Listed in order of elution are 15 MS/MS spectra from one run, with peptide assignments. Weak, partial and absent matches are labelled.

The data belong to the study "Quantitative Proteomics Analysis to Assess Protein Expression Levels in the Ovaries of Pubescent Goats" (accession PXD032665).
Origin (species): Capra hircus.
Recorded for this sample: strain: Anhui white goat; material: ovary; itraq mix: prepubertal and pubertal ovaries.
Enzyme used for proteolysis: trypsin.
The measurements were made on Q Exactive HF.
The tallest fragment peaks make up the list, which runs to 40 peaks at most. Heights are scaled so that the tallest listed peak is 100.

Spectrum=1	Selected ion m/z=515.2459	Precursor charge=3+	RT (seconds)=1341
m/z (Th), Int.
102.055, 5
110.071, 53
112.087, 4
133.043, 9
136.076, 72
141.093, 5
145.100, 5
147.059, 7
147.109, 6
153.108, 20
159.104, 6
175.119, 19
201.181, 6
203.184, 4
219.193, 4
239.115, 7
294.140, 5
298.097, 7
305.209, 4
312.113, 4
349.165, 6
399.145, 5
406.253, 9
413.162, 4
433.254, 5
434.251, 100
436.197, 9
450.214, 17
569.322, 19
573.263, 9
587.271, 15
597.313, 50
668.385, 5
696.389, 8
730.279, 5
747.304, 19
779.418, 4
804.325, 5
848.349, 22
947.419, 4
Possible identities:
#1 (+304.21)-EYVTC(+57.02)HTC(+71.04)R - 90%
Mass error: -4.3 ppm
Peaks accounted for: {"E immonium": 102.06, "H immonium": 110.07, "R-NH3 immonium": 112.09, "C(cam) immonium": 133.04, "Y immonium": 136.08, "y(1)": 175.12, "int. HT": 239.12, "y(4)^2": 294.14, "int. C(+57.02)H": 298.10, "y(2)": 349.17, "int. TC(+57.02)H": 399.15, "int. HTC(+71.04)": 413.16, "b(1)": 434.25, "y(3)": 450.21, "a(2)": 569.32, "y(4)": 587.27, "b(2)": 597.31, "a(3)": 668.39, "b(3)": 696.39, "y(5)-NH3": 730.28, "y(5)": 747.30, "b(4)-H2O": 779.42, "y(6)": 848.35, "y(7)": 947.42}

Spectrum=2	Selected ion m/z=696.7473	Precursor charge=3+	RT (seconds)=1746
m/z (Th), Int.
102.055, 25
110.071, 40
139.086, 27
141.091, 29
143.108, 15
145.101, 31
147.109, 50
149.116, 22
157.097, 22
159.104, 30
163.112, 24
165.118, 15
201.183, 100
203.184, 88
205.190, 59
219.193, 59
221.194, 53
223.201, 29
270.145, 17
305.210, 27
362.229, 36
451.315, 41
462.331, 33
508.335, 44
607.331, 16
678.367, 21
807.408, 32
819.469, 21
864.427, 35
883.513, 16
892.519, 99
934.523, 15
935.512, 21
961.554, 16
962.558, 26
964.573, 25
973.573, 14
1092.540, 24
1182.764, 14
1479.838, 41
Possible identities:
#1 (+304.21)-GSGTAEVE(+57.02)LK(+304.21)K(+304.21) - 80%
#2 (+304.21)-GSGTAE(+57.02)VELK(+304.21)K(+304.21) - 10%
Peaks accounted for for the first candidate: {"E immonium": 102.06, "whole tag": 305.21, "b(1)": 362.23, "y(1)": 451.32, "b(4)": 607.33, "b(5)": 678.37, "b(6)": 807.41, "b(10)^2": 819.47, "b(8)": 1092.54, "y(4)": 1182.76}

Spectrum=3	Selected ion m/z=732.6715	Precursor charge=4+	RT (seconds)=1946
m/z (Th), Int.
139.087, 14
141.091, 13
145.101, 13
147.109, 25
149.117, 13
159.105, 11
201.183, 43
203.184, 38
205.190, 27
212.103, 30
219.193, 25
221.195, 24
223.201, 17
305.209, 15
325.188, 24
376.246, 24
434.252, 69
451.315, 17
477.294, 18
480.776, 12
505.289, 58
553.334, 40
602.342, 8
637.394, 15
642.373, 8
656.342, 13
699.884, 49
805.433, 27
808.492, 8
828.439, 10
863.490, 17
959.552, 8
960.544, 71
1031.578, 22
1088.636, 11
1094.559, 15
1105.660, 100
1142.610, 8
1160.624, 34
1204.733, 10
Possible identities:
#1 (+304.21)-ATSGTK(+304.21)EDPNLVPSISNK(+304.21)R selected as M+1 - 99%
Peaks accounted for: {"int. PNL": 325.19, "b(1)": 376.25, "b(2)": 477.29, "y(7)^2": 553.33, "b(7)^2": 642.37, "b(8)^2": 699.88, "b(10)^2": 805.43, "y(4)": 808.49, "y(7)-NH3": 1088.64, "y(7)": 1105.66, "b(17)^2": 1160.62, "y(8)": 1204.73}

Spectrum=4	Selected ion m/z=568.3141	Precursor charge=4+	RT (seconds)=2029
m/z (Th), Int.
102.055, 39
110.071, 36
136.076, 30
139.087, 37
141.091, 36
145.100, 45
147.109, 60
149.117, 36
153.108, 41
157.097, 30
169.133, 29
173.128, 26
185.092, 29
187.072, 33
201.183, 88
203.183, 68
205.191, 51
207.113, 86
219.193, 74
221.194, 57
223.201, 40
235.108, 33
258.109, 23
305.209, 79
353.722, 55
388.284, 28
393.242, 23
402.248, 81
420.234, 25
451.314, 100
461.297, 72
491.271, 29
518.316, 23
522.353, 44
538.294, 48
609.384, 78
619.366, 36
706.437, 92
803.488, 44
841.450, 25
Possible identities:
#1 LK(+304.21)GEATVSFDDPPSAK(+304.21) - 90%
Mass error: -6.3 ppm
Peaks accounted for: {"E immonium": 102.06, "int. GEA": 258.11, "whole tag": 305.21, "y(4)^2": 353.72, "b(5)-H2O^2": 393.24, "b(5)^2": 402.25, "y(1)": 451.31, "y(2)": 522.35, "y(3)": 609.38, "int. K(+304.21)GE": 619.37, "y(4)": 706.44, "b(5)": 803.49}

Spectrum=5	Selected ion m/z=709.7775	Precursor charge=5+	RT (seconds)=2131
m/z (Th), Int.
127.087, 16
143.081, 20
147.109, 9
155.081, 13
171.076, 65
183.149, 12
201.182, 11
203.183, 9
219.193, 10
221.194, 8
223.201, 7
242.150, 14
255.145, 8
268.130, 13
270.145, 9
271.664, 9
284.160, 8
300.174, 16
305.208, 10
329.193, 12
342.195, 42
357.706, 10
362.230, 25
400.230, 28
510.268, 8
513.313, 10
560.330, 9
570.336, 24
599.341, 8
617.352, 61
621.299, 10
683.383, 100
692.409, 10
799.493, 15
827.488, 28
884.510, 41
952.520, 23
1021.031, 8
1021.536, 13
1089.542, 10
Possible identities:
#1 (+304.21)-GPTGPIGPP(+15.99)GPAGQP(+15.99)GDK(+304.21)GEGGAP(+15.99)GVP(+15.99)GIAGPR - 35%
Peaks accounted for: {"int. GP-CO": 127.09, "int. P(+15.99)G-CO": 143.08, "int. GP": 155.08, "int. P(+15.99)G": 171.08, "int. GIA": 242.15, "y(2)-NH3": 255.15, "int. GPP(+15.99)": 268.13, "int. P(+15.99)GV": 270.15, "int. P(+15.99)GI": 284.16, "y(3)": 329.19, "y(7)^2": 342.20, "b(1)": 362.23, "y(4)": 400.23, "y(5)": 513.31, "b(3)": 560.33, "y(6)": 570.34, "b(4)-H2O": 599.34, "b(4)": 617.35, "y(7)": 683.38, "a(6)": 799.49, "b(6)": 827.49, "b(7)": 884.51, "y(10)": 952.52, "y(19)^2": 1021.03, "y(19)^2 iso1": 1021.54}

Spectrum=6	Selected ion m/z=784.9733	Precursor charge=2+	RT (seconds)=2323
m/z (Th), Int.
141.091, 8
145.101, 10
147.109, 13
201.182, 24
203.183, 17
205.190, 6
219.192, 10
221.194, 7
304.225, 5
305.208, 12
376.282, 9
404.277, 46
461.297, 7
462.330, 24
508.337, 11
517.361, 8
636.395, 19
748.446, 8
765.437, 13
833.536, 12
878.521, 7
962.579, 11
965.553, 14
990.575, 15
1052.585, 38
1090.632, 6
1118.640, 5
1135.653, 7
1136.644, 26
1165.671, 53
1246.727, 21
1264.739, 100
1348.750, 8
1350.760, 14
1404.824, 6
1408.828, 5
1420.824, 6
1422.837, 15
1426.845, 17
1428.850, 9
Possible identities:
#1 (+304.21)-VISSIE(+57.02)QK(+304.21) - 65%
Peaks accounted for: {"a(1)": 376.28, "b(1)": 404.28, "b(2)": 517.36, "y(3)": 765.44, "y(4)": 878.52, "a(6)": 962.58, "y(5)": 965.55, "b(6)": 990.58, "y(6)": 1052.59, "a(7)": 1090.63, "b(7)": 1118.64, "y(7)": 1165.67}

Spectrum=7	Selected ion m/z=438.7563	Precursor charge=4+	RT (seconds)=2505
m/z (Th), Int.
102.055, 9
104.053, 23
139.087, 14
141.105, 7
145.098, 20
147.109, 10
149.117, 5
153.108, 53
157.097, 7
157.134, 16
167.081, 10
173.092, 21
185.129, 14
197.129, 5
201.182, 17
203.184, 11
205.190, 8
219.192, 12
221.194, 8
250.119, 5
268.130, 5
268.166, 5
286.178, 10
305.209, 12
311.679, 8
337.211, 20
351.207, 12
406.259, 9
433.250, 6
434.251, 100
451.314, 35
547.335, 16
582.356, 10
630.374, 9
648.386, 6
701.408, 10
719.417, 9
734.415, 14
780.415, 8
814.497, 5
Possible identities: unknown

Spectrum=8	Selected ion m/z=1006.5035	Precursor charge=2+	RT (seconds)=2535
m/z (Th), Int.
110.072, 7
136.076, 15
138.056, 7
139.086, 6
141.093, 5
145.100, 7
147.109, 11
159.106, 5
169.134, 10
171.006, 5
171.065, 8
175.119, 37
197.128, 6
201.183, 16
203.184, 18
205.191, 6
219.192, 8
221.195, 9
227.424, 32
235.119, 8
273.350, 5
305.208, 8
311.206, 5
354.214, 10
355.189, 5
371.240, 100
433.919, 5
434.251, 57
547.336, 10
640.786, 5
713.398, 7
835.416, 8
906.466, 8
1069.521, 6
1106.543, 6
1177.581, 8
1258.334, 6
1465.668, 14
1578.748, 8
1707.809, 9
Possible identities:
#1 (+304.21)-EIC(+71.04)NAYTELNDPVR - 75%
Peaks accounted for: {"Y immonium": 136.08, "int. PV-CO": 169.13, "y(1)": 175.12, "int. PV": 197.13, "y(3)-NH3": 354.21, "y(3)": 371.24, "b(1)": 434.25, "b(2)": 547.34, "y(6)": 713.40, "b(4)": 835.42, "b(5)": 906.47, "b(6)": 1069.52, "y(9)": 1106.54, "y(10)": 1177.58, "y(12)": 1465.67, "y(13)": 1578.75}

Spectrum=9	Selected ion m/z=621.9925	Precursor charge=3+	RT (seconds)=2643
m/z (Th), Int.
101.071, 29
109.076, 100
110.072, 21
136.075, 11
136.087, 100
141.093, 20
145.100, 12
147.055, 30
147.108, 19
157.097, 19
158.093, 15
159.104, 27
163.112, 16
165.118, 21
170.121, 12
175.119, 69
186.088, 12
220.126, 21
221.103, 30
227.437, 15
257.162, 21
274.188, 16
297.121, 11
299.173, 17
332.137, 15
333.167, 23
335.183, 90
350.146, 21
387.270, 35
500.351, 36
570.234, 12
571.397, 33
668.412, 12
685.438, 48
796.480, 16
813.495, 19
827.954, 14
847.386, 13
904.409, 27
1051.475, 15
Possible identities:
#1 (+304.21)-LGEY(+79.97)GFQNALIVR - 98%
Mass error: -2.2 ppm
Peaks accounted for: {"Q immonium": 101.07, "Y immonium": 136.08, "y(1)-NH3": 158.09, "y(1)": 175.12, "y(2)-NH3": 257.16, "y(2)": 274.19, "int. NAL": 299.17, "y(3)": 387.27, "y(4)": 500.35, "y(5)": 571.40, "y(6)-NH3": 668.41, "y(6)": 685.44, "y(7)-NH3": 796.48, "y(7)": 813.50, "b(4)": 847.39, "b(5)": 904.41, "b(6)": 1051.48}

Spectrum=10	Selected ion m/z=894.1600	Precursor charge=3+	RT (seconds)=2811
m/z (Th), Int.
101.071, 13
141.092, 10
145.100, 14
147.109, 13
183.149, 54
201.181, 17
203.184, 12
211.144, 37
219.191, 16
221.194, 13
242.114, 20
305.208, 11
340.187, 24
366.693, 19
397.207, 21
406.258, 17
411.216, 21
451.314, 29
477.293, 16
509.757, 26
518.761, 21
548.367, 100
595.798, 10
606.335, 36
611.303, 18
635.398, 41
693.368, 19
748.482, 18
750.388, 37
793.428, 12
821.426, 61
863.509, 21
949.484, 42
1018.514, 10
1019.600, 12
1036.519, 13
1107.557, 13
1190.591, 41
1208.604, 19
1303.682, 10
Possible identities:
#1 (+304.21)-TAESGAQSATLPLEGVDISPK(+304.21) selected as M+1 - 99%
Peaks accounted for: {"Q immonium": 101.07, "int. LP-CO": 183.15, "int. LP": 211.14, "int. PLE": 340.19, "int. PLEG": 397.21, "b(1)": 406.26, "y(1)": 451.31, "b(2)": 477.29, "y(2)": 548.37, "b(3)": 606.34, "int. PLEGVD": 611.30, "y(3)": 635.40, "b(4)": 693.37, "y(4)": 748.48, "b(5)": 750.39, "a(6)": 793.43, "b(6)": 821.43, "y(5)": 863.51, "b(7)": 949.48, "b(8)-H2O": 1018.51, "y(7)": 1019.60, "b(8)": 1036.52, "b(9)": 1107.56, "b(10)-H2O": 1190.59, "b(10)": 1208.60, "b(11)-H2O": 1303.68}

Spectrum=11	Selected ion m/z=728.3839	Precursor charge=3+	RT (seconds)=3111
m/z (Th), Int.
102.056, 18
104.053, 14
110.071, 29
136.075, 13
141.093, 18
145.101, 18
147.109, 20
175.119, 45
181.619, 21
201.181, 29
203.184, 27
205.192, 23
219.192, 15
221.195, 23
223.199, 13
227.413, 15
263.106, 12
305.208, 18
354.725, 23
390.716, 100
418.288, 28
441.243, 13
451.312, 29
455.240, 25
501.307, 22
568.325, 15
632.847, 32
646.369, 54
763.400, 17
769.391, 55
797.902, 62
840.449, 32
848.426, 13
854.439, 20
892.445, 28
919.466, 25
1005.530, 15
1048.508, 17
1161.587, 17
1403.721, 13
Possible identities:
#1 (+304.21)-RFD(+57.02)EILEASDGIMVAR - 70%
Peaks accounted for: {"E immonium": 102.06, "M immonium": 104.05, "y(1)": 175.12, "b(3)^2": 390.72, "b(4)^2": 455.24, "b(6)^2": 568.33, "b(7)^2": 632.85, "y(6)": 646.37, "b(3)-NH3": 763.40, "b(10)^2": 769.39, "b(11)^2": 797.90, "y(8)": 848.43, "b(12)^2": 854.44, "b(4)-NH3": 892.45, "y(9)": 919.47, "b(5)-NH3": 1005.53, "y(10)": 1048.51, "y(11)": 1161.59, "y(13)": 1403.72}

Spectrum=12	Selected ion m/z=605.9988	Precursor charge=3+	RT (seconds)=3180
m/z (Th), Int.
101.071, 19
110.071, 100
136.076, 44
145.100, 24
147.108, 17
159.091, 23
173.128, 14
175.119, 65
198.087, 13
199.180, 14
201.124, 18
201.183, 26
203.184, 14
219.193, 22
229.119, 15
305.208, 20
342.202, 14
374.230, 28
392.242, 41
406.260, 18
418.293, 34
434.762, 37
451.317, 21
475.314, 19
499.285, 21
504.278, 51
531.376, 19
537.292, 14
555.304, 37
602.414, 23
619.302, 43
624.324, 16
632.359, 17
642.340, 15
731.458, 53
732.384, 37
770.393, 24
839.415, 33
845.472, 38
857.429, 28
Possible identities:
#1 (+304.21)-SYSQSILLDLTDR selected as M+1 - 99%
Peaks accounted for: {"Q immonium": 101.07, "Y immonium": 136.08, "int. SI-CO": 173.13, "y(1)": 175.12, "int. SI": 201.12, "int. LD": 229.12, "int. LLD": 342.20, "b(1)": 392.24, "y(4)": 504.28, "b(2)-H2O": 537.29, "b(2)": 555.30, "y(5)": 619.30, "b(3)-H2O": 624.32, "b(3)": 642.34, "y(6)": 732.38, "b(4)": 770.39, "b(5)-H2O": 839.42, "y(7)": 845.47, "b(5)": 857.43}

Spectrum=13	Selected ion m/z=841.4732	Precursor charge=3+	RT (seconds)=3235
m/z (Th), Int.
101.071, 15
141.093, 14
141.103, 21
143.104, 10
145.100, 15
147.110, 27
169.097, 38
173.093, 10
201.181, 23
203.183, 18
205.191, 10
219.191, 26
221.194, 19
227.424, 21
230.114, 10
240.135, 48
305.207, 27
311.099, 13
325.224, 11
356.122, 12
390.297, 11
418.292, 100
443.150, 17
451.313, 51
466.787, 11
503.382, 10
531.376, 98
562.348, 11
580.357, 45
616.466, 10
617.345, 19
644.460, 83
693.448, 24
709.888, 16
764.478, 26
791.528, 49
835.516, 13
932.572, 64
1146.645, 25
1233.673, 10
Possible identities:
#1 (+304.21)-LLLFS(-18.01)DGNSQGATPAAIEK(+304.21) - 50%
#2 (+304.21)-LLLFSD(-18.01)GNSQGATPAAIEK(+304.21) - 35%
Peaks accounted for for the first candidate: {"Q immonium": 101.07, "int. PA-CO": 141.10, "int. PA": 169.10, "int. AT": 173.09, "int. GAT": 230.11, "int. PAA": 240.14, "a(1)": 390.30, "b(1)": 418.29, "y(1)": 451.31, "y(6)^2": 466.79, "a(2)": 503.38, "b(2)": 531.38, "y(2)-H2O": 562.35, "y(2)": 580.36, "a(3)": 616.47, "b(3)": 644.46, "y(3)": 693.45, "y(4)": 764.48, "b(4)": 791.53, "y(5)": 835.52, "y(6)": 932.57, "b(8)": 1146.65, "b(9)": 1233.67}

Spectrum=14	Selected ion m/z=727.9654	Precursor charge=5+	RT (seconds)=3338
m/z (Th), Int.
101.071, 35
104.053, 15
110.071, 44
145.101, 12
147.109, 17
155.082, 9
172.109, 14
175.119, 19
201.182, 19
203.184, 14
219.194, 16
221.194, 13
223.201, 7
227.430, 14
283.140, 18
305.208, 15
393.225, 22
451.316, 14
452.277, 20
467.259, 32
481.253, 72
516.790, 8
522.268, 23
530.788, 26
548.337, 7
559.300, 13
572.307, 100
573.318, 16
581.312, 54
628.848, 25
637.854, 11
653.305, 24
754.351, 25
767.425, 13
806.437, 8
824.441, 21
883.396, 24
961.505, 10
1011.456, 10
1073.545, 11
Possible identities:
#1 (+304.21)-FLSN(+0.98)GHVTIPGQQDK(+304.21)DMFQETMEAFR - 98%
Mass error: -2.8 ppm
Peaks accounted for: {"Q immonium": 101.07, "M immonium": 104.05, "H immonium": 110.07, "int. PG": 155.08, "y(1)": 175.12, "int. PGQ": 283.14, "y(3)": 393.23, "b(1)": 452.28, "b(6)^2": 481.25, "y(4)": 522.27, "b(7)^2": 530.79, "int. DK(+304.21)": 548.34, "b(8)-H2O^2": 572.31, "b(8)^2": 581.31, "b(9)-H2O^2": 628.85, "b(9)^2": 637.85, "y(5)": 653.31, "y(6)": 754.35, "b(4)": 767.43, "b(5)-H2O": 806.44, "b(5)": 824.44, "y(7)": 883.40, "b(6)": 961.51, "y(8)": 1011.46}

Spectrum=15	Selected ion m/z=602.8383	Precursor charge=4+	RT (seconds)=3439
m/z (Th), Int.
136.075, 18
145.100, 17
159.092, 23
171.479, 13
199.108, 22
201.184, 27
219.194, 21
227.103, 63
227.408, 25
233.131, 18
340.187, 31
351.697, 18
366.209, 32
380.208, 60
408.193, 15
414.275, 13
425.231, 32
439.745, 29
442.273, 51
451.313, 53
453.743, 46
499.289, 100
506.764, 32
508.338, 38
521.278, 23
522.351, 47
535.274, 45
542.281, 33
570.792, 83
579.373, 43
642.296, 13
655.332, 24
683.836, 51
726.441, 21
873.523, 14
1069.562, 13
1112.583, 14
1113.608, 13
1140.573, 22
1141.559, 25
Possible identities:
#1 (+304.21)-H(+57.02)PYFYAPELLFFAK(+304.21) - 65%
Peaks accounted for: {"Y immonium": 136.08, "int. PE-CO": 199.11, "int. PE": 227.10, "int. PEL": 340.19, "b(3)^2": 380.21, "int. PYF": 408.19, "y(1)": 451.31, "b(4)^2": 453.74, "b(1)": 499.29, "y(2)": 522.35, "b(5)^2": 535.27, "b(6)^2": 570.79, "b(8)^2": 683.84, "b(5)": 1069.56, "a(6)": 1112.58, "b(6)": 1140.57}